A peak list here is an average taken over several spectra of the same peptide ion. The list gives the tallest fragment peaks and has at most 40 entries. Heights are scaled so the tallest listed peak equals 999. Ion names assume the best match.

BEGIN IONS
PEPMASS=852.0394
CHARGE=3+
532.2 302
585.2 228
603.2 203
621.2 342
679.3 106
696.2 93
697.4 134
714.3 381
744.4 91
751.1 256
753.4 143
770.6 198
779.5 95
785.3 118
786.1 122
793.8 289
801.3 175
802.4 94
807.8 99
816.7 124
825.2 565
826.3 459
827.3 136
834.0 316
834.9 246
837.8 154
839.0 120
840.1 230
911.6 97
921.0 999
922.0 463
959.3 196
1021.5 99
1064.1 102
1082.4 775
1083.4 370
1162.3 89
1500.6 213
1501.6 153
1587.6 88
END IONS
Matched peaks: y6 532.2, y8 +PD 744.4, y9 +G 801.3, y11 +TG 959.3, y18 1500.6, y18^2 751.1, y19^2 +G 779.5, y20^2 +G 807.8, y22^2 +EP 921.0, b6 714.3, b15^2 697.4, b6-18 696.2, b18-18^2 840.1, y9 iso1 802.4, y18 iso1 1501.6
Best candidate: QQQETVEPGGPGGGASDTGGPDGGGGER
Confidence: 0.90
Runners-up: none found
PTMs: none | Chemical formula: C100H156N34O45 | Calculated mass: 2553.0964 Da | Order not shown by the fragments: Q1-V6, E7-P8, P11-A15, S16-D17, T18-G19, P21-D22, G23-R28

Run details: Biological source: Rattus norvegicus. Method used for fragmentation: CID. Expect fragment mass errors of up to 0.5 m/z.